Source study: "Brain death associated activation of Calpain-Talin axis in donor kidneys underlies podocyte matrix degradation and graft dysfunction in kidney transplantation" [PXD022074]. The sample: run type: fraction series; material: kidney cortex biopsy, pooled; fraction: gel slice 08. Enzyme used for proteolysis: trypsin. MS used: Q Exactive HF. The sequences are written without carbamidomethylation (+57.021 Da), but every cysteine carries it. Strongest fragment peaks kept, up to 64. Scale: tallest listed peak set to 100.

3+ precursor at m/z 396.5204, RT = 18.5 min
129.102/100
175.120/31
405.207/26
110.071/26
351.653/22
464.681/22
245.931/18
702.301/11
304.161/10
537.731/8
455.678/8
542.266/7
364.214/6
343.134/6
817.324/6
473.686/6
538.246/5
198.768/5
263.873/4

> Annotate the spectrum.
175.12 (y1), 304.16 (y2), 405.21 (y3), 542.27 (y4), 702.30 (y5), 351.65 (y5 2+), 817.32 (y6), 473.69 (y7 2+), 537.73 (y8 2+), 343.13 (y5-NH3 2+), 464.68 (y7-H2O 2+), 110.07 (imm. H)

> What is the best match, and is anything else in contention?
LKEDCHTER
Certainty: 99%

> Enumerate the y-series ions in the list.
y1, y2, y3, y4, y5, y6, y7 and y8.

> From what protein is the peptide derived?
Metastasis-associated in colon cancer protein 1 (MACC1, Q6ZN28), residues 700 to 708.

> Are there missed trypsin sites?
1, C-terminal to K2.

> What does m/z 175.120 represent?
The ion observed at m/z 175.120 is y1. It represents the last residue (R), charge 1+.